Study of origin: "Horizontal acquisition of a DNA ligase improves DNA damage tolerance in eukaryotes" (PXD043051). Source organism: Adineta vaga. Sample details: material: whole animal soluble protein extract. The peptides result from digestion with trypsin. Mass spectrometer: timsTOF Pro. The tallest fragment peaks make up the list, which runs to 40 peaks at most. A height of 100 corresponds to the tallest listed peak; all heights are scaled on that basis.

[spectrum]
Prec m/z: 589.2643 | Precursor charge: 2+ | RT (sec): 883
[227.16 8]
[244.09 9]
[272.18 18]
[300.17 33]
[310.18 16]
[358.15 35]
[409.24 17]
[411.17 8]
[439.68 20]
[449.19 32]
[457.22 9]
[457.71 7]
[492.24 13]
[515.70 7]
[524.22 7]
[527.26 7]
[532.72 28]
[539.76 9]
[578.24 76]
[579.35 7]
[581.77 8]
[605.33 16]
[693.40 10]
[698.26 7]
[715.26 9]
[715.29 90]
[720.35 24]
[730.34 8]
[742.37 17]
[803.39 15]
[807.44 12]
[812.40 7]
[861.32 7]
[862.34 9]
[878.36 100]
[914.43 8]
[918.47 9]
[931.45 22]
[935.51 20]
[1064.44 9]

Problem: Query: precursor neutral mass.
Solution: Multiplying (m/z − 1.00728) by 2 gives a neutral mass of 1176.514 Da.

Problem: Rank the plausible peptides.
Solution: LWYHENC[+57.0215]R
Chance of being right: 99%

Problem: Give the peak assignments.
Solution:
internal-EN	244.09
a2	272.18
b2	300.17
y5^2	358.15
y6^2	439.68
y3	449.19
y7^2	532.72
y4	578.24
y5-NH3	698.26
y5	715.29
y6	878.36
y7	1064.44

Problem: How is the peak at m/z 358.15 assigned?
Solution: Peak at m/z 358.15, assigned y5^2: the last 5 residues (HENCR), charge 2+.

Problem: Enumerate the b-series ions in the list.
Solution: b2.

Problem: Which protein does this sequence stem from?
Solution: Dynein heavy chain 1, axonemal (EDS130_LOCUS5585, A0A813TSS1, Adineta ricciae), residues 2520 to 2527 (shared; other genes: 12).

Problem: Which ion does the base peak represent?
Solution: m/z 878.36, ion y6, the last 6 residues (YHENCR), charge 1+.